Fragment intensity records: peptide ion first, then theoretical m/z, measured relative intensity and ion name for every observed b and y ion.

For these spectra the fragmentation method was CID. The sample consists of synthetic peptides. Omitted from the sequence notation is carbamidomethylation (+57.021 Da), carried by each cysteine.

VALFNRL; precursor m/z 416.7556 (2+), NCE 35
662.398 | 10000 [y5]
549.314 | 5498 [y4]
331.703 | 4299 [y5++]
171.113 | 3601 [b2]
284.197 | 2300 [b3]
402.246 | 2100 [y3]
351.208 | 1300 [b6++]
733.436 | 1000 [y6]
431.265 | 500 [b4]
367.221 | 300 [y6++]
701.409 | 300 [b6]
132.102 | 200 [y1]
288.203 | 200 [y2]

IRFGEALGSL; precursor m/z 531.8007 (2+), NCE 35
787.446 | 10000 [b7]
466.253 | 9502 [b9++]
844.468 | 3701 [b8]
674.362 | 3000 [b6]
793.409 | 2900 [y8]
276.155 | 2700 [y3]
931.500 | 2600 [b9]
219.134 | 1700 [y2]
270.192 | 1700 [b2]
603.325 | 1600 [b5]
389.239 | 1500 [y4]
460.277 | 1100 [y5]
422.737 | 700 [b8++]
394.227 | 500 [b7++]
417.261 | 300 [b3]
474.282 | 300 [b4]
589.319 | 200 [y6]
949.510 | 200 [y9]
475.259 | 100 [y9++]

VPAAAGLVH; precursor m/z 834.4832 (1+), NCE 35
679.414 | 10000 [b8]
580.345 | 9800 [b7]
567.325 | 1700 [y6]
638.362 | 1500 [y7]
425.251 | 800 [y4]
368.229 | 700 [y3]
496.288 | 700 [y5]
467.261 | 500 [b6]
410.240 | 400 [b5]
735.415 | 400 [y8]
339.203 | 300 [b4]
255.145 | 100 [y2]

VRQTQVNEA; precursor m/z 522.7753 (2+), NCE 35
478.251 | 10000 [b8++]
712.410 | 4500 [b6]
613.342 | 4199 [b5]
432.209 | 2200 [y4]
826.453 | 2000 [b7]
333.140 | 1899 [y3]
413.730 | 800 [b7++]
485.283 | 800 [b4]
219.098 | 500 [y2]
789.374 | 500 [y7]
256.177 | 400 [b2]
560.267 | 400 [y5]
384.235 | 300 [b3]
661.315 | 300 [y6]
473.241 | 200 [y8++]
356.709 | 100 [b6++]